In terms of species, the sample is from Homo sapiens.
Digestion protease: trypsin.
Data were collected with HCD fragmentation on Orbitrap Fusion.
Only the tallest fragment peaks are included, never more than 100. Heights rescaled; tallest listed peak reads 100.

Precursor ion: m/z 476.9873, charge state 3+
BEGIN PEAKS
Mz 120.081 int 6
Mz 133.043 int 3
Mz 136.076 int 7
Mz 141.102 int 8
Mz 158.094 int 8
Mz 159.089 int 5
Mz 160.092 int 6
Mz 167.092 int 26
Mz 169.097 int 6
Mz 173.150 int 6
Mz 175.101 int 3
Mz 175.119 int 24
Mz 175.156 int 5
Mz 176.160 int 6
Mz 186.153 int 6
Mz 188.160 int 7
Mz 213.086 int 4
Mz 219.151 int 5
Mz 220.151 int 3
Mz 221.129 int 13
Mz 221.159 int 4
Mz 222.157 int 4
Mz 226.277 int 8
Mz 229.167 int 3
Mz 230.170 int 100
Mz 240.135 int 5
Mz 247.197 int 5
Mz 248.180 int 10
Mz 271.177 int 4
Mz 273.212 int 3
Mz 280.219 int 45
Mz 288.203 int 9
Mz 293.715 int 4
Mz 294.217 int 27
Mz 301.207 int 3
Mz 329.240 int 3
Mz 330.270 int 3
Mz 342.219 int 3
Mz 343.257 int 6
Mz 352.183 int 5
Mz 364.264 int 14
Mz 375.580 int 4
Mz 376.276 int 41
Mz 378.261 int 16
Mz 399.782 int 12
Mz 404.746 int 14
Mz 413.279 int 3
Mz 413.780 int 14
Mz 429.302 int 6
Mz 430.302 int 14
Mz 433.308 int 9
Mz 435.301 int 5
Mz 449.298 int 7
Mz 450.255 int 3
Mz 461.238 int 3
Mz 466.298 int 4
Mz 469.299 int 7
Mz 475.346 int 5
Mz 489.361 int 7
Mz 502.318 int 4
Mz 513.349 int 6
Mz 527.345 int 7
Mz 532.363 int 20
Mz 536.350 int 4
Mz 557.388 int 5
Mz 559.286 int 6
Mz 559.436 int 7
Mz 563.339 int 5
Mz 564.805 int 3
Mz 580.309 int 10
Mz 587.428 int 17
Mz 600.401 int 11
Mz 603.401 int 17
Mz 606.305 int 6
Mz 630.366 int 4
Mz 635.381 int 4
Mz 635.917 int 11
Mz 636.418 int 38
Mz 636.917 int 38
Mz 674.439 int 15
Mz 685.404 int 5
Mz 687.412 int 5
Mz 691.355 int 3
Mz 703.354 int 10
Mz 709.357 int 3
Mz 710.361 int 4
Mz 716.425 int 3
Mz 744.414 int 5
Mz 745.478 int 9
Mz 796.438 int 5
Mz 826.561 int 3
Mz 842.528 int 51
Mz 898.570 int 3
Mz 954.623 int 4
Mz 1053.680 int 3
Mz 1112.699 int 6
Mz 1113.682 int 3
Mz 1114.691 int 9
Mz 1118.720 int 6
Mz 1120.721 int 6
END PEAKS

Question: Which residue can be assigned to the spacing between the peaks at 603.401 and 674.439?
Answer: They sit 71.038 apart, and that matches alanine (A) (residue mass 71.037).

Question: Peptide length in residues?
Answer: It has 8 residues.

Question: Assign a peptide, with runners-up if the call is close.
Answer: [TMT6plex]-K[TMT6plex]PAAAGVK[TMT6plex]
Confidence: 0.99

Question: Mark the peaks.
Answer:
- 230.170: cleaved tag
- 842.528: y7
- 376.276: y1
- 294.217: b1 2+
- 532.363: y3
- 603.401: y4
- 587.428: b1
- 378.261: b3 2+
- 674.439: y5
- 413.780: b4 2+
- 745.478: y6
- 469.299: b6-NH3 2+
- 559.436: a1
- 449.298: b5 2+
- 527.345: b7 2+
- 475.346: y2
- 240.135: internal PAA
- 954.623: b6
- 1053.680: b7
- 826.561: b4

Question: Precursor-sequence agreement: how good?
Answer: The calculated value is m/z 476.9884, and the resulting error is -2.2 ppm.

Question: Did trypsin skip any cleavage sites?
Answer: No.

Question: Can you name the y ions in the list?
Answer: y1, y2, y3, y4, y5, y6 and y7.

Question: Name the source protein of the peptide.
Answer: Histone H1.5 (H1-5, P16401), residues 161 to 168.